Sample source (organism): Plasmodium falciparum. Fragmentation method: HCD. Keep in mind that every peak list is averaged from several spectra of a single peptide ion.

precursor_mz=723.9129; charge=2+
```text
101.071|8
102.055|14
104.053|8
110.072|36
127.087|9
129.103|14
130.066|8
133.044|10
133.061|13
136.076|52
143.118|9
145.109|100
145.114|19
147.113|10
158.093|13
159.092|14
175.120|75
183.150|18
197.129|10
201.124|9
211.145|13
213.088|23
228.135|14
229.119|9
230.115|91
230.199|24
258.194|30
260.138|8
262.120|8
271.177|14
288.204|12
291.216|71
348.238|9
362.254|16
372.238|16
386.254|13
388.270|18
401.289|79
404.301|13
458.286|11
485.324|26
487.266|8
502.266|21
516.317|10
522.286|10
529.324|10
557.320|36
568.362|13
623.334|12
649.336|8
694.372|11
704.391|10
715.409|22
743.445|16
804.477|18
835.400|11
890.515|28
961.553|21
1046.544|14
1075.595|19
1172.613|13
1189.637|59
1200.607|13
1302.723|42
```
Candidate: [iTRAQ4plex]-INNAFNLDILR
Assignment confidence: secure, 99%
PTMs: an iTRAQ 4-plex tag on the N-terminus
Formula: C62[13C]3H107N18[15N]O18
Calculated mass: 1445.8112 Da
Ions assigned: y1 175.120; y2 288.204; y3 401.289; y4 516.317; y6 743.445; y7 890.515; y8 961.553; y9 1075.595; y10 1189.637; b1 258.194; b2 372.238; b4 557.320; b5 704.391; b8 1046.544; y1-NH3 158.093; y2-NH3 271.177; y10-NH3 1172.613; a1 230.199; a3 458.286; a4 529.324; precursor-NH3++ 715.409; intact tag 145.109